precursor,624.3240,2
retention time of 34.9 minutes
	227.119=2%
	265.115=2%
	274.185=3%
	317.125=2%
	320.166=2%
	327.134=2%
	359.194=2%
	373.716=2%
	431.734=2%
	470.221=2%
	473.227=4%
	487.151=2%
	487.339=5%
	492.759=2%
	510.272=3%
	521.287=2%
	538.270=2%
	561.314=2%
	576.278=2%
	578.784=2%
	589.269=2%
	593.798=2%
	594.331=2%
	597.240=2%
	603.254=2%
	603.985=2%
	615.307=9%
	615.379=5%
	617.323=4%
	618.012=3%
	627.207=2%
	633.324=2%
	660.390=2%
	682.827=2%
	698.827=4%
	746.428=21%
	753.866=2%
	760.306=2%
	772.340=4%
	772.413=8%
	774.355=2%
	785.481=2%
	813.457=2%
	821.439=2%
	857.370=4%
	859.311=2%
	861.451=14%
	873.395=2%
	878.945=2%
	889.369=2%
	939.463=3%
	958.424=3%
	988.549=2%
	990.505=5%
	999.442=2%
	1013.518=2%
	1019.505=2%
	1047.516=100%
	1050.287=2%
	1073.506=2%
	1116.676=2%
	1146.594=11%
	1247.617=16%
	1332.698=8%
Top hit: TVGEDMELVVR
P(correct): 99%
Monoisotopic mass: 1246.6227 Da | Share of listed intensity explained: 55% | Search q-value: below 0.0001 | Source protein: Glycosyl transferase family 2 (BKM63_21335, A0A1J7BMZ4) | Protein positions: 281-291
Ion assignments:
	227.119=2% [?]
	265.115=2% [?]
	274.185=3% [y2]
	317.125=2% [?]
	320.166=2% [?]
	327.134=2% [?]
	359.194=2% [?]
	373.716=2% [y6++]
	431.734=2% [?]
	470.221=2% [?]
	473.227=4% [?]
	487.151=2% [?]
	487.339=5% [?]
	492.759=2% [?]
	510.272=3% [?]
	521.287=2% [?]
	538.270=2% [?]
	561.314=2% [?]
	576.278=2% [?]
	578.784=2% [?]
	589.269=2% [?]
	593.798=2% [?]
	594.331=2% [?]
	597.240=2% [?]
	603.254=2% [?]
	603.985=2% [?]
	615.307=9% [precursor-H2O++]
	615.379=5% [y5]
	617.323=4% [?]
	618.012=3% [?]
	627.207=2% [?]
	633.324=2% [?]
	660.390=2% [?]
	682.827=2% [?]
	698.827=4% [?]
	746.428=21% [y6]
	753.866=2% [?]
	760.306=2% [?]
	772.340=4% [?]
	772.413=8% [?]
	774.355=2% [?]
	785.481=2% [?]
	813.457=2% [?]
	821.439=2% [?]
	857.370=4% [b8-H2O]
	859.311=2% [?]
	861.451=14% [y7]
	873.395=2% [?]
	878.945=2% [?]
	889.369=2% [?]
	939.463=3% [?]
	958.424=3% [?]
	988.549=2% [?]
	990.505=5% [y8]
	999.442=2% [?]
	1013.518=2% [?]
	1019.505=2% [?]
	1047.516=100% [y9]
	1050.287=2% [?]
	1073.506=2% [b10]
	1116.676=2% [?]
	1146.594=11% [y10]
	1247.617=16% [?]
	1332.698=8% [?]

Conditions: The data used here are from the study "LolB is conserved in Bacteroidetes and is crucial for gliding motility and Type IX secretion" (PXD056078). The sample originates from Flavobacterium johnsoniae. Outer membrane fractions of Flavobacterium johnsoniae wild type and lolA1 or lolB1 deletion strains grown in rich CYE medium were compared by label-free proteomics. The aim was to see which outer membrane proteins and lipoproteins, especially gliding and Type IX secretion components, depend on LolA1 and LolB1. The proteins had been digested by trypsin. The mass spectrometer used for acquisition was timsTOF Pro.